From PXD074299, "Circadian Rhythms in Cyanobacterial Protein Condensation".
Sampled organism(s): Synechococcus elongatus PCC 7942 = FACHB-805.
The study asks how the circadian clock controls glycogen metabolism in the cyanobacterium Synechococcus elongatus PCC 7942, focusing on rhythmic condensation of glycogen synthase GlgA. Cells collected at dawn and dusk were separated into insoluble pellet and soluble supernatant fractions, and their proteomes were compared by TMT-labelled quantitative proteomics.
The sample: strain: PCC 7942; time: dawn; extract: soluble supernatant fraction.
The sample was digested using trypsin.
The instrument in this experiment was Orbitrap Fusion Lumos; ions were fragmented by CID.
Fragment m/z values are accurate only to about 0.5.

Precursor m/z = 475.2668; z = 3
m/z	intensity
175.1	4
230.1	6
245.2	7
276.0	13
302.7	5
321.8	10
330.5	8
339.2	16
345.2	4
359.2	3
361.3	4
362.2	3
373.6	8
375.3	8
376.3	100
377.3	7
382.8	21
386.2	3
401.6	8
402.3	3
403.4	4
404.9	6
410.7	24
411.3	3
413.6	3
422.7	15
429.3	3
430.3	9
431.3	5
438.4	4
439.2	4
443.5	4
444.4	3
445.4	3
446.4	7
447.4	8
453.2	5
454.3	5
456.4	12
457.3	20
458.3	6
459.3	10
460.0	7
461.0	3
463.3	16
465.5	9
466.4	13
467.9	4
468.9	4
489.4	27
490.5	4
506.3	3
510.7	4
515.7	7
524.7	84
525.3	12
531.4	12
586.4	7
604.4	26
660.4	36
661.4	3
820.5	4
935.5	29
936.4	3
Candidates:
1. (+229.16)-SITEC(+57.02)DLK(+229.16) (prob. 0.99)
Matched intensity: 60%
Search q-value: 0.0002
Taxon: Synechococcus elongatus
Observed mass: 1422.779 Da
Order not shown by the fragments: S1-I2
Annotated peaks:
175.1	4	none
230.1	6	none
245.2	7	none
276.0	13	none
302.7	5	y_3^2+
321.8	10	b_4-H2O^2+
330.5	8	none
339.2	16	none
345.2	4	none
359.2	3	y_1-NH3
361.3	4	none
362.2	3	none
373.6	8	none
375.3	8	none
376.3	100	y_1
377.3	7	y_1 13C
382.8	21	y_4^2+
386.2	3	none
401.6	8	none
402.3	3	a_2
403.4	4	none
404.9	6	none
410.7	24	b_5^2+
411.3	3	none
413.6	3	none
422.7	15	none
429.3	3	none
430.3	9	b_2
431.3	5	none
438.4	4	none
439.2	4	none
443.5	4	none
444.4	3	none
445.4	3	none
446.4	7	none
447.4	8	y_5^2+
453.2	5	none
454.3	5	none
456.4	12	none
457.3	20	none
458.3	6	none
459.3	10	b_6-H2O^2+
460.0	7	none
461.0	3	none
463.3	16	none
465.5	9	none
466.4	13	none
467.9	4	none
468.9	4	none
489.4	27	y_2
490.5	4	y_2 13C
506.3	3	none
510.7	4	none
515.7	7	none
524.7	84	b_7^2+
525.3	12	none
531.4	12	b_3
586.4	7	y_3-H2O
604.4	26	y_3
660.4	36	b_4
661.4	3	b_4 13C
820.5	4	b_5
935.5	29	b_6
936.4	3	b_6 13C